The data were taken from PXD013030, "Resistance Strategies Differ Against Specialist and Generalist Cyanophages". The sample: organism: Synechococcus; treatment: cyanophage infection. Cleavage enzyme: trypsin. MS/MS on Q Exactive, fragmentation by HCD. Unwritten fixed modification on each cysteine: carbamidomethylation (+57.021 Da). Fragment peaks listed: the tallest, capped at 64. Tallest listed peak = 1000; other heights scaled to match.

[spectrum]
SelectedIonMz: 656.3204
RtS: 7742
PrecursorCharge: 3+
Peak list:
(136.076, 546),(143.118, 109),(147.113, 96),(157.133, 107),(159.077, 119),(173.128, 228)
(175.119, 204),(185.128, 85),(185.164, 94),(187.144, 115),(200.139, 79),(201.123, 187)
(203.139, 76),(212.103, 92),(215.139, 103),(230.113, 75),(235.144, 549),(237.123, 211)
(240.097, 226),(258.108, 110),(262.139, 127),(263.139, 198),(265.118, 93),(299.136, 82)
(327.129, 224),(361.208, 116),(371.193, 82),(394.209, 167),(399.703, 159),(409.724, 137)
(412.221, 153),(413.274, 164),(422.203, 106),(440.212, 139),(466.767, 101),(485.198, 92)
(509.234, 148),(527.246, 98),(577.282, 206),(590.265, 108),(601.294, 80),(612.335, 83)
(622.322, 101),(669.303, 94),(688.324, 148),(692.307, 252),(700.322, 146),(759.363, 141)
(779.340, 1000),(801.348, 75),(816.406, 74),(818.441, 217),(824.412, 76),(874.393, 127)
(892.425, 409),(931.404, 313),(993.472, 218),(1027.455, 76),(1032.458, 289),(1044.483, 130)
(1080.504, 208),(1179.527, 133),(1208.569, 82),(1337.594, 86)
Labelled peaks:
147.113 y1
230.113 a2
240.097 b2-H2O
258.108 b2
262.139 y2
327.129 b3-H2O
361.208 y3
440.212 b4-H2O
527.246 b5-H2O
577.282 y5
692.307 y6
779.340 y7
816.406 b8
892.425 y8
993.472 y9
1080.504 y10
1208.569 y12
First choice: EQSISITGASTLSDSEVDK (high)
PTMs: none | Monoisotopic mass: 1965.9379 Da | Mass error: +0.8 ppm | Explained intensity: 34%